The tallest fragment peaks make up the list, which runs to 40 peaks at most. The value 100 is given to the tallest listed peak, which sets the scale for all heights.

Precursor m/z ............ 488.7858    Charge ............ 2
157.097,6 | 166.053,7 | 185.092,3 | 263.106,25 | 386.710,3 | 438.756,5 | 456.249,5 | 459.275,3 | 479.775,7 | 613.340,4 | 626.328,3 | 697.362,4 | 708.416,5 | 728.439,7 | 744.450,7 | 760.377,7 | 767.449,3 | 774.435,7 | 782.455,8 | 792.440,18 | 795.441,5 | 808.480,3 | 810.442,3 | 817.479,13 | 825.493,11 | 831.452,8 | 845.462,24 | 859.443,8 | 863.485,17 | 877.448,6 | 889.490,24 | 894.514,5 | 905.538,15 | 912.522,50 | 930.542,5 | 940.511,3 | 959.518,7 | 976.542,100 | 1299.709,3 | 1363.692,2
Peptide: APKRTGPHL (prob. 0.90)
Theoretical neutral mass: 975.5614 Da
Mass error: -4.5 ppm
Protein: Histone-lysine N-methyltransferase 2B (KMT2B, Q9UMN6)
Residues: 2406-2414
Fragment ions:
157.097,6 unknown | 166.053,7 unknown | 185.092,3 unknown | 263.106,25 unknown | 386.710,3 unknown | 438.756,5 unknown | 456.249,5 unknown | 459.275,3 unknown | 479.775,7 p-H2O++ | 613.340,4 unknown | 626.328,3 unknown | 697.362,4 unknown | 708.416,5 b_7 | 728.439,7 unknown | 744.450,7 unknown | 760.377,7 unknown | 767.449,3 unknown | 774.435,7 unknown | 782.455,8 unknown | 792.440,18 unknown | 795.441,5 unknown | 808.480,3 y_7 | 810.442,3 unknown | 817.479,13 a_8 | 825.493,11 unknown | 831.452,8 unknown | 845.462,24 b_8 | 859.443,8 unknown | 863.485,17 unknown | 877.448,6 unknown | 889.490,24 unknown | 894.514,5 unknown | 905.538,15 y_8 | 912.522,50 unknown | 930.542,5 unknown | 940.511,3 unknown | 959.518,7 unknown | 976.542,100 unknown | 1299.709,3 unknown | 1363.692,2 unknown

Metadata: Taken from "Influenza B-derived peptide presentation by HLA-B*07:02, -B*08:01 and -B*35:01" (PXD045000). Sample species: Homo sapiens. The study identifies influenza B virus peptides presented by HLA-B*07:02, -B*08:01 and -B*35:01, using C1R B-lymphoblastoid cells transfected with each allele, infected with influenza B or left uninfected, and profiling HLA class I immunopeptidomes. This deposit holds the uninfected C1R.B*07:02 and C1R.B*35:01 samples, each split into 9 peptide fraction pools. Sample conditions: strain: C1R.B*07:02; material: B-lymphoblastoid cells; genotype: transfected with HLA-B*07:02; treatment: uninfected; extract: HLA class I peptides immunopurified with W6/32 antibody; fraction: pool 9. No protease digestion was performed before the peptides were measured. Which instrument? Q Exactive.